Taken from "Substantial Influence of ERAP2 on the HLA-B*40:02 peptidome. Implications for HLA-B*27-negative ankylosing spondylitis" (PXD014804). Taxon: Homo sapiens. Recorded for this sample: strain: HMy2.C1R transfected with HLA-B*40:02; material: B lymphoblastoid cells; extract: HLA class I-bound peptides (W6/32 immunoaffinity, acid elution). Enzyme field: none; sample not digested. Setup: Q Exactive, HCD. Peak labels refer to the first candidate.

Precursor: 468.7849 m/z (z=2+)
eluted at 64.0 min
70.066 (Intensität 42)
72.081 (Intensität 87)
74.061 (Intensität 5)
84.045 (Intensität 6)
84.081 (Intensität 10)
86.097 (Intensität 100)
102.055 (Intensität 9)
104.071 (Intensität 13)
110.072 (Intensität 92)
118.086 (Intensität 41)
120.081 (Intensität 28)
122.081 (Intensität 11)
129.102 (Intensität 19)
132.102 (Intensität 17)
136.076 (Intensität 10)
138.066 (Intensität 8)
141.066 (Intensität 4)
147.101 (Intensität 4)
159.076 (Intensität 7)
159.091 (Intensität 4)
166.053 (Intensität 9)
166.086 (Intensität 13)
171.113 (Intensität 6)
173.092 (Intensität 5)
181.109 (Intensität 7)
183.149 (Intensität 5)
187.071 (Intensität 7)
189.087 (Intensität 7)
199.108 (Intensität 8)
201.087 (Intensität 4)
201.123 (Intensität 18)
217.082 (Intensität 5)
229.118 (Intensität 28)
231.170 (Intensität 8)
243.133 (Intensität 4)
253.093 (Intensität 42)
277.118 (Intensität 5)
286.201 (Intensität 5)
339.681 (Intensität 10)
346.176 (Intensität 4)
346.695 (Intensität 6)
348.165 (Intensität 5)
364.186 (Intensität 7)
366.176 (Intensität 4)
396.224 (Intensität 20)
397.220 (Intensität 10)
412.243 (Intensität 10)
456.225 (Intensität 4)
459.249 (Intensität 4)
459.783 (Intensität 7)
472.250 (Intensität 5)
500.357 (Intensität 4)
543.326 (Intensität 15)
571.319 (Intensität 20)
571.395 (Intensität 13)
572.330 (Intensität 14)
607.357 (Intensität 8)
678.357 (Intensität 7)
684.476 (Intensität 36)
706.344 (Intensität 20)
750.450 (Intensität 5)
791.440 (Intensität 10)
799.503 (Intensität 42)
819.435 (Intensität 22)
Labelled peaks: 132.102 y1 +L, 500.357 y4 +VRL, 571.395 y5 +A, 286.201 y5 2+, 684.476 y6 +L, 799.503 y7 +D, 253.093 b2 +HD, 366.176 b3 +L, 346.695 b6 2+ +AVR, 348.165 b3-H2O, 459.783 prec-H2O 2+, 171.113 AV internal, 201.123 DL-CO internal, 229.118 DL internal, 72.081 imm V, 86.097 imm L/I, 110.072 imm H
Best candidate: HDLAVRLL 0.99
PTMs: none | Calculated mass: 935.5553 Da | Precursor mass error: -0.0 ppm | Intensity explained: 50% | Source protein: ER degradation-enhancing alpha-mannosidase-like protein 1 (EDEM1, Q92611) | Protein positions: 265-272 | Taxon: Homo sapiens | Neutral mass: 935.555 Da